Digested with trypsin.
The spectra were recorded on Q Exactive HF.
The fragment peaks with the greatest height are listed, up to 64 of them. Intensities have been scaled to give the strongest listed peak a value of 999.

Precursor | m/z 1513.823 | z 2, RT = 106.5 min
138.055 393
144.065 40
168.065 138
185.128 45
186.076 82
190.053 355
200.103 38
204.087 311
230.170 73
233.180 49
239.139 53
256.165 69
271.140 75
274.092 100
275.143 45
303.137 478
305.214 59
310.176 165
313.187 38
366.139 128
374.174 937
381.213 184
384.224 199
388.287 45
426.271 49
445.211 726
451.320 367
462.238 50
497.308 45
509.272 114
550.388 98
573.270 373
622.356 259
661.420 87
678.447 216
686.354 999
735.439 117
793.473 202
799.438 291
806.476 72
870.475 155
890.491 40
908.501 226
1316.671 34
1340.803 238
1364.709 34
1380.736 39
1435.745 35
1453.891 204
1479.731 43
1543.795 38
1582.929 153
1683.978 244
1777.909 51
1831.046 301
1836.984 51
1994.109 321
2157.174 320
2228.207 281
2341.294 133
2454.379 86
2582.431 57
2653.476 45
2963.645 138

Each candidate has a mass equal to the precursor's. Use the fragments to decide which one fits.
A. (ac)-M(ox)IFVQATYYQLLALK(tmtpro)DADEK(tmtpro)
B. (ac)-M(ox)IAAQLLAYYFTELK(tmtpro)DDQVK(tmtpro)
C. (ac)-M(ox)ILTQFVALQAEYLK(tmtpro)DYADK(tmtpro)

(B)
Matched b and y ions stand at 3 for A, 25 for B and 3 for C.

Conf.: firm
Annotation: b6 at 686.354, b3 at 374.174, b4 at 445.211, b2 at 303.137, b5 at 573.270, y1 at 451.320, b1 at 190.053, y11 at 1994.109, y12 at 2157.174, y10 at 1831.046, b7 at 799.438, y13 at 2228.207, b6-CH4SO at 622.356, y9 at 1683.978, y6 at 1340.803, y5 at 908.501, y3 at 678.447, y7 at 1453.891, y4 at 793.473, IAAQ internal at 384.224, b4-CH4SO at 381.213, b3-CH4SO at 310.176, b8 at 870.475, y8 at 1582.929, y14 at 2341.294, b7-CH4SO at 735.439, b5-CH4SO at 509.272, y2 at 550.388, y3-NH3 at 661.420, y15 at 2454.379, AAQ internal at 271.140, b8-CH4SO at 806.476, IAA internal at 256.165, whole tag at 305.214, y16 at 2582.431, b2-CH4SO at 239.139, AQLL internal at 426.271, a2 at 275.143, IA internal at 185.128, y17 at 2653.476, y5-H2O at 890.491, AQ internal at 200.103, AQL internal at 313.187